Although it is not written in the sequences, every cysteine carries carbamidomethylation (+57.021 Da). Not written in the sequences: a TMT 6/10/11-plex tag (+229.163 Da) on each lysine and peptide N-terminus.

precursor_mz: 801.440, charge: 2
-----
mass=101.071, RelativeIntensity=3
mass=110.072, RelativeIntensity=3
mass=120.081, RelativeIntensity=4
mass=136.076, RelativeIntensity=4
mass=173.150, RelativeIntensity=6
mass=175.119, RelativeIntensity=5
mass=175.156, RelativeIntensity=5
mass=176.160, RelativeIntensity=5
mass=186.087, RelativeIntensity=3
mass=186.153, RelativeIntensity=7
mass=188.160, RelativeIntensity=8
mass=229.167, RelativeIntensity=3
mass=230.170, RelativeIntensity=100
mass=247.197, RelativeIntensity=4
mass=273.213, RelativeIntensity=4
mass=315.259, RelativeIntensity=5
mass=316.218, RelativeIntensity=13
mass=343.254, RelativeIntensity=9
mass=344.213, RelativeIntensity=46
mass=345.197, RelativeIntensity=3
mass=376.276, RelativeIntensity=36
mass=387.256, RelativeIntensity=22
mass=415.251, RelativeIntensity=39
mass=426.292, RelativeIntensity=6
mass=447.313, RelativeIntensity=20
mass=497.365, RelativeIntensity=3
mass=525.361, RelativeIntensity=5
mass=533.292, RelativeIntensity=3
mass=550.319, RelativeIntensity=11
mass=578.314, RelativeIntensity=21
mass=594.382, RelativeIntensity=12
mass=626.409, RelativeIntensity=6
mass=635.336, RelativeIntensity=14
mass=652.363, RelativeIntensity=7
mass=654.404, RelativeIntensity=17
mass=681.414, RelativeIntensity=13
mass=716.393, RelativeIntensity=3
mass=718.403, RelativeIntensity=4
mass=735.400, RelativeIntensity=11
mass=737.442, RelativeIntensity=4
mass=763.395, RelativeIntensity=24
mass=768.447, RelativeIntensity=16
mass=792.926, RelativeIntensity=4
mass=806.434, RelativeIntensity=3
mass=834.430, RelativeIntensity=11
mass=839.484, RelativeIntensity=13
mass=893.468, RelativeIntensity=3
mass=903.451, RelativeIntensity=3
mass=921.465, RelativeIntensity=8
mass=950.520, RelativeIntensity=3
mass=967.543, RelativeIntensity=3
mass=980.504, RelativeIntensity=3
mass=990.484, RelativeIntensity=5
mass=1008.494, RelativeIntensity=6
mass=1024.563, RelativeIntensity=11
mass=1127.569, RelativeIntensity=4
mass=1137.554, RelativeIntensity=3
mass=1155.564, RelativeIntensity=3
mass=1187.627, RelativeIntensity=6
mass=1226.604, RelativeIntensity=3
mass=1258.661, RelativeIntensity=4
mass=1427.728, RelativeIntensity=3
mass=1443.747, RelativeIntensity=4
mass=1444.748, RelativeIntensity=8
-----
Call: NAYGQASSFAK
Certainty: 99%
Mods: only the fixed ones | Calculated mass: 1600.8615 Da | Explained intensity: 78% | Cleavages seen: 10 of 10 | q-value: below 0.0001 | Order taken from the database: none
Annotation: y1 = 376.28; y2 = 447.31; y3 = 594.38; y4 = 681.41; y5 = 768.45; y6 = 839.48; y7 = 967.54; y8 = 1024.56; y9 = 1187.63; y10 = 1258.66; b1 = 344.21; b2 = 415.25; b3 = 578.31; b4 = 635.34; b5 = 763.40; b6 = 834.43; b7 = 921.47; b8 = 1008.49; b9 = 1155.56; b10 = 1226.60; y7-NH3 = 950.52; b7-H2O = 903.45; b8-H2O = 990.48; b9-H2O = 1137.55; a1 = 316.22; a2 = 387.26; a3 = 550.32; a5 = 735.40; a6 = 806.43; a7 = 893.47; a8 = 980.50; a9 = 1127.57; precursor-NH3 2+ = 792.93; internal GQ = 186.09; Q immonium = 101.07; F immonium = 120.08; Y immonium = 136.08; tag ion = 230.17

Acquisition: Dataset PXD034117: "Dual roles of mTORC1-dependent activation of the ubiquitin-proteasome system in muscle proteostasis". This sample is of Mus musculus origin. Experimental condition: material: skeletal muscle. Proteins were cut into peptides with trypsin. The peptides were measured on Q Exactive HF.